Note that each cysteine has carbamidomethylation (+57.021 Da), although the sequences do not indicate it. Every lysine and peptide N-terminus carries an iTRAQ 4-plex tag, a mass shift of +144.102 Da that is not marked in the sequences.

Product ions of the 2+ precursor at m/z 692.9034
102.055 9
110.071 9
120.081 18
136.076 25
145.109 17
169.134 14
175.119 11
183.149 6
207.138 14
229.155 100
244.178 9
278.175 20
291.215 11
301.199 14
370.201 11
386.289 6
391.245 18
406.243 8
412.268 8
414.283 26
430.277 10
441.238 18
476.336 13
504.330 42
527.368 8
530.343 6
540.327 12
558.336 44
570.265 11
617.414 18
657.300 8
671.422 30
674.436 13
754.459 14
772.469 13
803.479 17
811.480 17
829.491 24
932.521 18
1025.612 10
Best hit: LATQLTGPVMPI - confident, 99%
Chemical formula: C60[13C]3H109N14[15N]O17S; Calculated monoisotopic mass: 1383.7918 Da; Explained intensity: 44%; Organism: Mus musculus; Neutral mass: 1383.792 Da
Fragment assignments:
145.11  whole tag
229.16  y2
412.27  b3-H2O
430.28  b3
530.34  a4
540.33  b4-H2O
558.34  b4
671.42  b5
754.46  b6-H2O
772.47  b6
811.48  b7-H2O
829.49  b7
1025.61  b9

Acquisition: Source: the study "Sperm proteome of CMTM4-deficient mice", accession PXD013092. The sample comes from Mus musculus. Recorded for this sample: material: sperm; itraq mix: Cmtm4 knockout and wild type. For digestion, trypsin was used. Mass spectrometer used: Q Exactive.